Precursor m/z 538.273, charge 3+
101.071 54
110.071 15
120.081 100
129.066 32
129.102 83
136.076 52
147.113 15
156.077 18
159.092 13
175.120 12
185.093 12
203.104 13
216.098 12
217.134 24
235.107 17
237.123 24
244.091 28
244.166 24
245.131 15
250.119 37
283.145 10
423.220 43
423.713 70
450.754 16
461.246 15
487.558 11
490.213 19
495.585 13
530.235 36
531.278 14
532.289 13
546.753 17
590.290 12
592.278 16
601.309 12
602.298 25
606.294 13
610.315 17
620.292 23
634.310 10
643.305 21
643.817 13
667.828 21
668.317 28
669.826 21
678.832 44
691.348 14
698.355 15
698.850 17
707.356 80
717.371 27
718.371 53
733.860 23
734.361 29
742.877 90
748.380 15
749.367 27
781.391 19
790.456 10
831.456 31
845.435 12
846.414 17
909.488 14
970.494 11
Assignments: no assignments
Sequence: unidentified
Neutral mass: 1611.797 Da

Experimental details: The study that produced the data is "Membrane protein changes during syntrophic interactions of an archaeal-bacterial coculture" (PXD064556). The study's record names Nitratidesulfovibrio vulgaris str. Hildenborough and Methanococcus maripaludis S2. The sample: treatment: monoculture; material: whole cells; medium: CCMA medium, anaerobic, 37 °C; time: stationary phase. enzyme=trypsin. These are HCD spectra acquired on Orbitrap Exploris 480.